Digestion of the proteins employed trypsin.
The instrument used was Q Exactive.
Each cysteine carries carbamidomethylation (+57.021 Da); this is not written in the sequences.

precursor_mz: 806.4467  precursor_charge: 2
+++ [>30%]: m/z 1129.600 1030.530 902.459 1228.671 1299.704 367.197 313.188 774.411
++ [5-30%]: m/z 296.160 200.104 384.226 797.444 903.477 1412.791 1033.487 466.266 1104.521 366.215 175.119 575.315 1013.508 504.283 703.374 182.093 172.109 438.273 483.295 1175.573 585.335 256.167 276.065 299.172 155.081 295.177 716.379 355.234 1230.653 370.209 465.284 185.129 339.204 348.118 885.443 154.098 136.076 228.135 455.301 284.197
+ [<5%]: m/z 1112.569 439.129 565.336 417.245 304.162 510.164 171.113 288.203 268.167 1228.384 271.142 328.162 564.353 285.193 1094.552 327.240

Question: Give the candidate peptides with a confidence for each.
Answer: QALAVVQQAQASLER
Chance of being right: 99%

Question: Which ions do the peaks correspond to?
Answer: 171.113 -> int. AV, 172.109 -> a2, 175.119 -> y1, 182.093 -> b2-H2O, 185.129 -> int. AL, 200.104 -> b2, 228.135 -> int. VQ, 256.167 -> int. ALA, 271.142 -> int. AQA, 284.197 -> int. LAV, 285.193 -> a3, 295.177 -> b3-H2O, 296.160 -> b3-NH3, 304.162 -> y2, 313.188 -> b3, 328.162 -> int. QQA, 355.234 -> int. ALAV, 366.215 -> b4-H2O, 367.197 -> b4-NH3, 384.226 -> b4, 417.245 -> y3, 455.301 -> a5, 465.284 -> b5-H2O, 466.266 -> b5-NH3, 483.295 -> b5, 504.283 -> y4, 564.353 -> b6-H2O, 565.336 -> b6-NH3, 575.315 -> y5, 703.374 -> y6, 774.411 -> y7, 797.444 -> precursor-H2O++, 885.443 -> y8-NH3, 1013.508 -> y9-NH3, 1030.530 -> y9, 1112.569 -> y10-NH3, 1129.600 -> y10, 1228.671 -> y11, 1299.704 -> y12, 1412.791 -> y13
Probably co-isolated: DCYAAMGEMPAELR, charge 2, m/z 807.34; its peaks: 276.065 -> b2, 288.203 -> y2, 439.129 -> b3, 510.164 -> b4, 585.335 -> y5, 716.379 -> y6, 1033.487 -> y9, 1104.521 -> y10